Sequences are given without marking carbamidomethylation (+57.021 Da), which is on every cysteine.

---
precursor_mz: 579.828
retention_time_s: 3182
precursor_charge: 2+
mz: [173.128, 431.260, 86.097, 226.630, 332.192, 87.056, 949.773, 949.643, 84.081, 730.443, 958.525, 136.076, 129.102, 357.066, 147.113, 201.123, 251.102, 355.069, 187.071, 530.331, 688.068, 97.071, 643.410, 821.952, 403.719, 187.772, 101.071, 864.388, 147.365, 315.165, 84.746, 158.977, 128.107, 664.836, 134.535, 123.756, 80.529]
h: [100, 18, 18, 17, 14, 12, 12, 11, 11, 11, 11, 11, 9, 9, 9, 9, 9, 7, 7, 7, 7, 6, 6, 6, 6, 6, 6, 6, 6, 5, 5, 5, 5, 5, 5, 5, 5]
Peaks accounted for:
147.113	y1 +K
332.192	y3 +GQ
431.260	y4 +V
530.331	y5 +V
643.410	y6 +L
730.443	y7 +S
958.525	y9 +NN
201.123	b2 +SI
315.165	b3 +N
129.102	y1-H2O
173.128	a2
84.081	K-NH3 immonium
86.097	L/I immonium
87.056	N immonium
101.071	Q immonium
Peptide call: SINNSLVVGQK
Confidence: 0.99
Chemical formula: C49H87N15O17; Calculated mass: 1157.6404 Da; Bond coverage: 8 of 10; Protein match: Protein-glutamine gamma-glutamyltransferase 2 (Tgm2, Q9WVJ6); Position in protein: 415-425; Protein's organism: Rattus norvegicus; Order not fixed by the main ion series: S1-I2, G9-Q10

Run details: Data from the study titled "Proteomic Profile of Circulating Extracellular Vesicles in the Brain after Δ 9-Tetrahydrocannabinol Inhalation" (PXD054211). Organism of origin: Rattus norvegicus. Recorded for this sample: strain: Wistar; material: cerebrospinal fluid extracellular vesicles; extract: size-exclusion EV isolation, RIPA lysis, tryptic digest. Digestion: trypsin. Data were collected on Q Exactive HF-X.